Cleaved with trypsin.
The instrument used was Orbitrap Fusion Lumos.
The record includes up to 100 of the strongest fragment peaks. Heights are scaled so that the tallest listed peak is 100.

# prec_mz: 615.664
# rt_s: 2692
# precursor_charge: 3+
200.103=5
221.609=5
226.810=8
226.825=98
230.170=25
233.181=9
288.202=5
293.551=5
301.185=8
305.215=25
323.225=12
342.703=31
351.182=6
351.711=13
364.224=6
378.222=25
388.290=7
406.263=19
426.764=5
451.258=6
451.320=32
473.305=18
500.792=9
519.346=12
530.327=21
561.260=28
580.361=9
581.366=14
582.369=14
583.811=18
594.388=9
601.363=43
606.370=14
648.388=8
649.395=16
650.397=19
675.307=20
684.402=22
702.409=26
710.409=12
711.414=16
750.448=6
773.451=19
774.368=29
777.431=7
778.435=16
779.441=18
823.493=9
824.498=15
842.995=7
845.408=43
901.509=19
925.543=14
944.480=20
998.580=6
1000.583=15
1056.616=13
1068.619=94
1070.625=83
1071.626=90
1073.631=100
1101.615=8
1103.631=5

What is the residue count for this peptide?
Number of residues: 16.

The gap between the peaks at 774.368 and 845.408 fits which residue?
Gap: 71.040 | Match: alanine (A) | Residue mass: 71.037

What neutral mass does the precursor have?
Neutral mass = 3 × (m/z − 1.00728) = 1843.970 Da.

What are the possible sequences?
(+304.21)-PAGATAQVAVNPSSDR
Estimated confidence: 0.99
Other contenders: n/a

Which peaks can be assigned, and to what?
200.103	internal AGA
305.215	tag ion
473.305	b2
530.327	b3
561.260	y5
601.363	b4
675.307	y6
684.402	b5-H2O
702.409	b5
773.451	b6
774.368	y7
845.408	y8
901.509	b7
944.480	y9
1000.583	b8
1071.626	b9